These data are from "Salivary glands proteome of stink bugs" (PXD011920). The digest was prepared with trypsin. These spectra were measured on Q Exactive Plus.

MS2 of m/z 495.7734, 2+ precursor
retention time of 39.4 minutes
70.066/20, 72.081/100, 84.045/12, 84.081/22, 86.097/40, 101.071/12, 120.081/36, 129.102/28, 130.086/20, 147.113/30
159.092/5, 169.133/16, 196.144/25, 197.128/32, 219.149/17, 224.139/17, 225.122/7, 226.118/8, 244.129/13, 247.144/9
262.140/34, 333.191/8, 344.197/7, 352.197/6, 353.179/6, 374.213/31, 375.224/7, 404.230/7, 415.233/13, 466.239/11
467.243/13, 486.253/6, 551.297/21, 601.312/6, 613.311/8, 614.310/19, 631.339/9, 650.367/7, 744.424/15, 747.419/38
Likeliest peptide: SGVPVFAWK
Reliability: 0.99
Chemical formula: C49H71N11O11
Labelled peaks:
70.066/20 imm(P), 72.081/100 imm(V), 84.045/12 unknown, 84.081/22 imm(K-NH3), 86.097/40 unknown, 101.071/12 unknown, 120.081/36 imm(F), 129.102/28 y1-H2O, 130.086/20 y1-NH3, 147.113/30 y1
159.092/5 imm(W), 169.133/16 int(VP-CO), 196.144/25 unknown, 197.128/32 int(VP), 219.149/17 int(VF-CO), 224.139/17 unknown, 225.122/7 unknown, 226.118/8 b3-H2O, 244.129/13 b3, 247.144/9 int(VF)
262.140/34 unknown, 333.191/8 y2, 344.197/7 int(PVF), 352.197/6 unknown, 353.179/6 unknown, 374.213/31 y6++, 375.224/7 unknown, 404.230/7 y3, 415.233/13 y7-NH3++, 466.239/11 unknown
467.243/13 unknown, 486.253/6 unknown, 551.297/21 y4, 601.312/6 int(PVFAW), 613.311/8 unknown, 614.310/19 unknown, 631.339/9 unknown, 650.367/7 y5, 744.424/15 unknown, 747.419/38 y6